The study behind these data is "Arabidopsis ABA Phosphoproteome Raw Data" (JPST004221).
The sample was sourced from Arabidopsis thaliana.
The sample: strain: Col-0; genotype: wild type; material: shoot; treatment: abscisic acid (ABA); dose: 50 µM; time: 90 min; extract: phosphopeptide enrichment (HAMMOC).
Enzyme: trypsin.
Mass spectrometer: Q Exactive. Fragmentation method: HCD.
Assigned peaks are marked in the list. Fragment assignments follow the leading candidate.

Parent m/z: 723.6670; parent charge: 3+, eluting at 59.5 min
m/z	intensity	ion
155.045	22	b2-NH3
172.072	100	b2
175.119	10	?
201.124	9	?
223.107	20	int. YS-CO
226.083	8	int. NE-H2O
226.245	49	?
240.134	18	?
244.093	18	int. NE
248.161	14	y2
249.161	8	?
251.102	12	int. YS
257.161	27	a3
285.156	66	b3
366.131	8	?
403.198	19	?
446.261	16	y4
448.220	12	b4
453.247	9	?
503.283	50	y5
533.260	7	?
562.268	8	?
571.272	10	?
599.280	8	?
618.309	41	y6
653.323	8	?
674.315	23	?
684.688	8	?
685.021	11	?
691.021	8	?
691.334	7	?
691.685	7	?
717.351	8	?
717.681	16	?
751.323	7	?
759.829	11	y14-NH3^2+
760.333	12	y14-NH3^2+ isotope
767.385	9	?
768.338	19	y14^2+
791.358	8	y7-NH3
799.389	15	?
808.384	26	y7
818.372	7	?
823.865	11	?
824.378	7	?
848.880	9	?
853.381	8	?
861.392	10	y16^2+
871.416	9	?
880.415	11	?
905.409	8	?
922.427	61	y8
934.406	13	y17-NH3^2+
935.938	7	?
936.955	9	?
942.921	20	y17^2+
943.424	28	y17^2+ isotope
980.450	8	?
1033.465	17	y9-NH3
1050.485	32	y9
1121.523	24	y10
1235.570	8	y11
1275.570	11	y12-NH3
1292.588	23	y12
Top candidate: GNIYSVNEGNAQNW(+3.99)DGPTTK (probable)
Modified residues: oxidation to kynurenine on W14
Bond coverage: 14 of 19
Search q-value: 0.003
Observed mass: 2167.979 Da